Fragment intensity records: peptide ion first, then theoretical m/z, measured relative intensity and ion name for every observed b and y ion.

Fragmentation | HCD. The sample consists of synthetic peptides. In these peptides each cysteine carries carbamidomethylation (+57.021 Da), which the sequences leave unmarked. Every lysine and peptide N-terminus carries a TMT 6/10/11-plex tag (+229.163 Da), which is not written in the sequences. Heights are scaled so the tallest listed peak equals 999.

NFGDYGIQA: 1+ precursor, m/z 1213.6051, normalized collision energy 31
218.114 / 20 = y2
344.213 / 300 = b1
491.282 / 190 = b2
548.303 / 110 = b3
663.330 / 999 = b4
826.393 / 250 = b5
883.415 / 589 = b6
996.499 / 360 = b7
1124.557 / 190 = b8

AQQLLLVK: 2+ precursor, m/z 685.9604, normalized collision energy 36
301.207 / 519 = b1
376.276 / 999 = y1
429.266 / 480 = b2
475.344 / 619 = y2
557.324 / 749 = b3
588.428 / 689 = y3
670.409 / 839 = b4
701.512 / 619 = y4
783.493 / 909 = b5
814.596 / 360 = y5
896.577 / 739 = b6
942.655 / 230 = y6
995.645 / 490 = b7
1070.714 / 200 = y7

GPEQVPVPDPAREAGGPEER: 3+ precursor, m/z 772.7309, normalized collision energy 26
175.119 / 30 = y1
287.192 / 10 = b1
304.162 / 90 = y2
513.287 / 10 = b3
584.789 / 999 = y11²⁺
641.346 / 20 = b4
690.829 / 10 = y13²⁺
715.337 / 10 = y7
740.414 / 60 = b5
788.889 / 40 = y15²⁺
801.428 / 20 = b13²⁺
936.535 / 20 = b7
1007.016 / 70 = b18²⁺
1015.500 / 10 = y19²⁺
1071.537 / 20 = b19²⁺
1148.615 / 180 = b9

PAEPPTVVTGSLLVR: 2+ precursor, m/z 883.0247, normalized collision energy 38
175.119 / 250 = y1
274.187 / 20 = y2
327.223 / 30 = b1
387.271 / 30 = y3
398.260 / 470 = b2
527.303 / 999 = b3
571.351 / 30 = y11²⁺
587.388 / 20 = y5
619.877 / 100 = y12²⁺
624.355 / 100 = b4
644.409 / 50 = y6
721.408 / 20 = b5
745.457 / 60 = y7
822.456 / 50 = b6
844.525 / 50 = y8
921.524 / 90 = b7
943.594 / 40 = y9
1020.593 / 40 = b8
1044.641 / 30 = y10
1121.640 / 10 = b9
1141.694 / 110 = y11
1238.747 / 649 = y12
1265.694 / 20 = b11
1367.789 / 50 = y13
1438.826 / 40 = y14
1491.862 / 10 = b13
1590.930 / 40 = b14